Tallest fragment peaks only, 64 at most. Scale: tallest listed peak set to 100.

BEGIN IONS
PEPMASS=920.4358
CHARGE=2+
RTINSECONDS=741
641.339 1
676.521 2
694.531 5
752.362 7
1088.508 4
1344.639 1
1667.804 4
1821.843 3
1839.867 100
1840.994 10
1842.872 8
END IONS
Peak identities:
1088.508: y12
1344.639: y14 +QQ
1667.804: y17 +HSV
752.362: b7
1839.867: p
Likeliest peptide: ATHSVQQPGGQGTSSGGQR (0.60) or anything else (0.40)
Observed mass: 1838.857 Da

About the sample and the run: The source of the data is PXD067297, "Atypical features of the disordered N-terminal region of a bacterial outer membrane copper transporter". The sample was obtained from Caulobacter vibrioides NA1000. The sample: strain: NA1000; medium: PYE. Digestion was done with trypsin. Tandem mass spectra were obtained on timsTOF Pro.